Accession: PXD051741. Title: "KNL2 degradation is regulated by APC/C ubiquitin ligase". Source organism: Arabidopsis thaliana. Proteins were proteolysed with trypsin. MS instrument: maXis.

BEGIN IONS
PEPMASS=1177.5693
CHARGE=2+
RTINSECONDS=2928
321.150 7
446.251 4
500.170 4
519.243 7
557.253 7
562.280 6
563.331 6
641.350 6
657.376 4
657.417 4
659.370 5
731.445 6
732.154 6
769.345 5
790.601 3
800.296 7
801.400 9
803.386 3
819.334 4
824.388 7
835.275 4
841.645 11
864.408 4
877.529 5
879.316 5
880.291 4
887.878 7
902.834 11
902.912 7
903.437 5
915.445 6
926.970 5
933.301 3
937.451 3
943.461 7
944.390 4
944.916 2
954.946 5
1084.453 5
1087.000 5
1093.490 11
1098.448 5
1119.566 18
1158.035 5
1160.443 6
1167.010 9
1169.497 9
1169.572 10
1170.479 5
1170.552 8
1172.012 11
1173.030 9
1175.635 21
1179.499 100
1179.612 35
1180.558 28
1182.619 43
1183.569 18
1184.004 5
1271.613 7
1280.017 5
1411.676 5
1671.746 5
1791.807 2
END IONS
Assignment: AIHQIYNQDASGLSFEELYR, probability 60%; or anything else, probability 40%
Identified fragments: 1183.57: y10-NH3; 1271.61: y11; 943.46: y7; 321.15: y2-NH3; 887.88: y15-NH3++; 563.33: b5; 1411.68: b13; 1791.81: y15